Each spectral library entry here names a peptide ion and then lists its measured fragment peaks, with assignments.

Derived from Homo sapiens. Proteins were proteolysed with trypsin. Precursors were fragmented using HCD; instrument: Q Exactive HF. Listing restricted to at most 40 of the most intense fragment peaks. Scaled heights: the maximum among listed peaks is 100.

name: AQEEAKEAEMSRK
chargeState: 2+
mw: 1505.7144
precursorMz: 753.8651
mass I ion
129.103 13 y1-H2O
183.077 15 b2-NH3
200.104 35 b2
282.182 12
312.120 6 b3-NH3
329.146 14 b3
330.128 6 int(EEA)
410.276 6
428.288 100
441.164 6 b4-NH3
458.186 9 b4
521.287 10 y4
529.223 6 b5
556.383 11
589.801 5 y10^2+
590.293 5
596.378 21
597.337 9
645.311 6 y11-H2O^2+
645.809 7 y11-NH3^2+
650.328 9 y5
654.317 18 y11^2+
671.422 20
680.815 8 b12^2+
689.820 32
709.837 7 y12-NH3^2+
721.368 26 y6
735.431 7
736.356 9
744.862 13 prec-H2O^2+
745.358 17 prec-NH3^2+
786.364 7 b7
836.561 17
850.411 36 y7
978.508 24 y8
1049.547 25 y9
1050.536 11
1178.589 12 y10
1179.569 10
1307.630 21 y11
END
How sure: high

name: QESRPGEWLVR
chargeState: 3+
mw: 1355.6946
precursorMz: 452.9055
mass I ion
120.081 37
129.103 89
136.076 14
140.107 38
157.097 20
157.134 34
159.092 29 Imm-W
173.129 29
175.119 52 y1
177.103 54
183.077 18
185.129 31
200.103 31
205.098 19
260.144 12
274.188 16 y2
288.138 13
303.246 21
343.210 13
387.274 26 y3
432.259 15
446.903 77 prec-H2O^3+
458.238 12
484.216 16 b4-NH3
509.304 18
550.303 34 y9^2+
565.844 25
573.355 23 y4
579.325 22
601.362 100
608.344 30
614.825 15 y10^2+
630.284 34
670.346 13
701.322 49
707.410 66
721.399 45
748.409 14
767.328 24 b7-NH3
792.437 13
END
How sure: high

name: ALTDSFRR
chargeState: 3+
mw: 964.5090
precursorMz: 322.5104
mass I ion
69.071 8
70.066 17
72.082 10
74.061 12 Imm-T
84.045 4
84.082 5
86.097 100 Imm-L/I
100.076 6
104.053 4
112.087 9 Imm-R-NH3
128.071 7
129.103 9
136.076 7
140.107 4
157.134 46 a2
175.120 29 y1
185.130 6 b2
189.087 4 int(TD-CO)
197.129 4
217.082 5 int(TD)
283.164 53 y4^2+
303.143 4
305.159 4
338.183 29
340.677 9 y5^2+
359.240 4
369.188 7
381.225 6
382.191 4
391.202 83 y6^2+
396.195 8
418.244 4
424.267 4
438.737 10 y7-H2O^2+
447.744 25 y7^2+
496.251 18
513.279 7
515.331 20
548.294 10 y4-NH3
663.325 6 y5-NH3
END
How sure: high